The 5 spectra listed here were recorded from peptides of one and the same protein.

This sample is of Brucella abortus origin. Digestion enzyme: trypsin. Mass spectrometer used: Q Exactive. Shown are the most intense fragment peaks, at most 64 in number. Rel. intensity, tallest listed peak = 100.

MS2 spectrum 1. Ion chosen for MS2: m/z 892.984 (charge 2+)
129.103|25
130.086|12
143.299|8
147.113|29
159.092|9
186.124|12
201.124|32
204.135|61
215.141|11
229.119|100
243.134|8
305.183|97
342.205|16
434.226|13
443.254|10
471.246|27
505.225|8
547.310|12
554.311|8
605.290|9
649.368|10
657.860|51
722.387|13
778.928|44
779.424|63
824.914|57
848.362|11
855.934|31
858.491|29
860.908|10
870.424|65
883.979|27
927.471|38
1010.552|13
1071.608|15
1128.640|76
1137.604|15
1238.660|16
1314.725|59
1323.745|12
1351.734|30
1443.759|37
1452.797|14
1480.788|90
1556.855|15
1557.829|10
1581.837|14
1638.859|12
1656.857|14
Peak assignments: {"129.103": "y1-H2O", "130.086": "y1-NH3", "147.113": "y1", "159.092": "imm W", "186.124": "y2-H2O", "201.124": "a2", "204.135": "y2", "215.141": "int(LT)", "229.119": "b2", "243.134": "int(EI)", "305.183": "y3", "342.205": "b3", "434.226": "y4", "443.254": "a4", "471.246": "b4", "547.310": "y5", "657.860": "y12^2", "722.387": "y13^2", "778.928": "y14^2", "779.424": "y14^2 isotope", "858.491": "y8", "883.979": "precursor-H2O^2", "927.471": "b8", "1071.608": "y10", "1128.640": "y11", "1137.604": "b10", "1238.660": "b11", "1314.725": "y12", "1323.745": "a12", "1351.734": "b12", "1443.759": "y13", "1452.797": "a13", "1480.788": "b13", "1556.855": "y14", "1581.837": "b14", "1638.859": "b15"}
Potential peptides:
- VEIEWGGRPLTLETGK (almost certain)

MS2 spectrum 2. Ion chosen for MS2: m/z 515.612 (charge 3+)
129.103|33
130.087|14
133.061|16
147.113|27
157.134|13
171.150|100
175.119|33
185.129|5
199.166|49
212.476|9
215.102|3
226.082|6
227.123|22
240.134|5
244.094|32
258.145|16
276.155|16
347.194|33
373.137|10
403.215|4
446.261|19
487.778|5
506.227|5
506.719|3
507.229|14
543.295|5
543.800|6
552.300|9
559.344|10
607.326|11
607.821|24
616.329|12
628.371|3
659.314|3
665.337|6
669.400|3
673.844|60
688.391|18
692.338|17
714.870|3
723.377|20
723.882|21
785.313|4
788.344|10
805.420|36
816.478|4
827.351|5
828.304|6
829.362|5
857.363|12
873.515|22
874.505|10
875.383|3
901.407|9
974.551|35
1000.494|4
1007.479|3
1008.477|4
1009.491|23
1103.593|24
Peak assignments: {"129.103": "y1-H2O", "130.087": "y1-NH3", "147.113": "y1", "171.150": "a2", "215.102": "int(VD)", "244.094": "int(DQ)", "258.145": "y2-H2O", "276.155": "y2", "347.194": "y3", "373.137": "int(DQE)", "446.261": "y4", "487.778": "y9^2", "543.295": "y10-H2O^2", "543.800": "y10-H2O^2 isotope", "552.300": "y10^2", "559.344": "y5", "607.326": "y11-H2O^2", "607.821": "y11-NH3^2", "616.329": "y11^2", "665.337": "y12-NH3^2", "673.844": "y12^2", "688.391": "y6", "714.870": "y13-NH3^2", "723.377": "y13^2", "723.882": "y13^2 isotope", "816.478": "y7", "974.551": "y9", "1103.593": "y10"}
Potential peptides:
- VVDQETGKEIVAEK (almost certain)

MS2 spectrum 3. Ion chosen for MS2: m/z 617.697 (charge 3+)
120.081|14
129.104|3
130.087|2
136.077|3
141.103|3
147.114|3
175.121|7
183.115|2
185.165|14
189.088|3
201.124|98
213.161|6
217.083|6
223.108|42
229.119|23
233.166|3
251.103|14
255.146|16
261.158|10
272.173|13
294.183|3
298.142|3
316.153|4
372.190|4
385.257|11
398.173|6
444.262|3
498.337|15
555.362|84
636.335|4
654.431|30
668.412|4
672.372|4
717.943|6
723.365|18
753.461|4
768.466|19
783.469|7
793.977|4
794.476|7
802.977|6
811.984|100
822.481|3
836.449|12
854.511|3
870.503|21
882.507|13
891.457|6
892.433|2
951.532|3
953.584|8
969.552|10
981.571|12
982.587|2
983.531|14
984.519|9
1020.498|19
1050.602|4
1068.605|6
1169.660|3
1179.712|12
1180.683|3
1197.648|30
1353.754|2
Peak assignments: {"175.121": "y1", "185.165": "int(IV-CO)", "189.088": "int(ST)", "201.124": "a2", "213.161": "int(IV)", "217.083": "int(SE)", "229.119": "b2", "255.146": "y2-NH3", "272.173": "y2", "298.142": "b3-H2O", "316.153": "b3", "385.257": "y3", "498.337": "y4", "555.362": "y5", "654.431": "y6", "668.412": "y12^2", "672.372": "b6", "717.943": "y13^2", "768.466": "y14^2", "783.469": "y7", "802.977": "y15-H2O^2", "811.984": "y15^2", "854.511": "a8", "870.503": "y8", "882.507": "b8", "953.584": "a9", "981.571": "b9", "1050.602": "b10-H2O", "1068.605": "b10", "1169.660": "a11", "1179.712": "y11", "1197.648": "b11", "1353.754": "b13"}
Potential peptides:
- DLSTVRPIVSEVGILPR (almost certain)

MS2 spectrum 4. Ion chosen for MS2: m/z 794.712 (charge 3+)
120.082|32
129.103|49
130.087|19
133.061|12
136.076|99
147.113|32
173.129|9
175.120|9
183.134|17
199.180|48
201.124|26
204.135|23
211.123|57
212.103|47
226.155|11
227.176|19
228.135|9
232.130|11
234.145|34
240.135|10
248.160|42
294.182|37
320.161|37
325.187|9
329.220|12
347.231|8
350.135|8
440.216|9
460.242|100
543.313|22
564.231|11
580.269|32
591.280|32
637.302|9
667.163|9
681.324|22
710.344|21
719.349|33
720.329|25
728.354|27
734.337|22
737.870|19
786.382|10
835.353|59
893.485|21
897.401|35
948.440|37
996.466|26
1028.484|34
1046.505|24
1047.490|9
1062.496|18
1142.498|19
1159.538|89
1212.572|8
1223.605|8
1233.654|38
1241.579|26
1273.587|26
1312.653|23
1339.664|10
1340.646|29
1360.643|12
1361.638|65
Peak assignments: {"129.103": "a2", "130.087": "y1-NH3", "136.076": "imm Y", "147.113": "y1", "212.103": "int(NP)", "228.135": "int(LN)", "234.145": "y2", "320.161": "b3", "325.187": "int(LNP)", "350.135": "int(GEY)", "440.216": "int(PNID)", "460.242": "y4", "580.269": "y10^2", "591.280": "y5", "637.302": "y11^2", "720.329": "y6", "734.337": "b7", "835.353": "y7", "897.401": "b8", "948.440": "y8", "996.466": "b9", "1062.496": "y9", "1142.498": "y10-NH3", "1159.538": "y10", "1223.605": "b11", "1273.587": "y11"}
Potential peptides:
- VGYIDGEYVLNPNIDEMPESK (almost certain)

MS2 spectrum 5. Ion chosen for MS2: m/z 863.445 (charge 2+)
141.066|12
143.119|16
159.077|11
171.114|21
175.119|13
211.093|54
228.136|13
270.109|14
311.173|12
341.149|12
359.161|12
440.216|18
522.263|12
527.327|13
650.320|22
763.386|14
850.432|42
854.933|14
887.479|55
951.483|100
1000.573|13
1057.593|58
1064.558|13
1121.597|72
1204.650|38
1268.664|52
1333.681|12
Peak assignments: {"141.066": "int(GT-H2O)", "143.119": "a2", "159.077": "int(GT)", "171.114": "b2", "228.136": "b3", "311.173": "b4-H2O", "440.216": "b5-H2O", "522.263": "y4", "650.320": "y5", "850.432": "y7", "854.933": "precursor-NH3^2", "951.483": "y8", "1000.573": "y9-CH4SO", "1057.593": "y10-CH4SO", "1064.558": "y9", "1121.597": "y10", "1268.664": "y11"}
Potential peptides:
- VAGTEFGITSLQM[+15.9949]DIK (almost certain)

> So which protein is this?
Polyribonucleotide nucleotidyltransferase (pnp, Q57A96).

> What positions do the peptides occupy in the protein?
VEIEWGGRPLTLETGK (7-22), VGYIDGEYVLNPNIDEMPESK (154-174), DLSTVRPIVSEVGILPR (322-338), VAGTEFGITSLQMDIK (497-512), VVDQETGKEIVAEK (693-706).

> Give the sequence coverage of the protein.
The covered part amounts to 84 of 714 residues (12%).